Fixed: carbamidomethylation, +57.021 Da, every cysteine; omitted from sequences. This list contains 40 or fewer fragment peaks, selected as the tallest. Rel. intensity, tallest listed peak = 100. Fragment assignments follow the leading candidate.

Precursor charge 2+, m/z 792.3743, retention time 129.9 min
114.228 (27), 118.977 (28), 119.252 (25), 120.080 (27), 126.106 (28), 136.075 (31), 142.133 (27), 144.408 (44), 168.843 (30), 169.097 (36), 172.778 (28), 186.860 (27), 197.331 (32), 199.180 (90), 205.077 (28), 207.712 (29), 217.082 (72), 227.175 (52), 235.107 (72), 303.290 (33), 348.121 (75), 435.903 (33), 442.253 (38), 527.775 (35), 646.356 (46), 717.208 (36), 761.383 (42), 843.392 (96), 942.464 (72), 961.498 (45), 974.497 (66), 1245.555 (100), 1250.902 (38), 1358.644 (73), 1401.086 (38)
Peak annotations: 120.080 is imm. F; 217.082 is b2; 348.121 is b3; 646.356 is y5; 761.383 is y6; 961.498 is y8
Top hit: TDMFQTVDLWEAK
ID confidence: probable
Modifications: none | Molecular formula: C71H106N16O23S | Theoretical neutral mass: 1582.7337 Da | Mass error: +0.2 ppm | Explained intensity: 19%

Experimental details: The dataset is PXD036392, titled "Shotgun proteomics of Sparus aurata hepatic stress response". The sample is from Sparus aurata. The enzyme used for digestion was trypsin. Spectra were acquired on Q Exactive.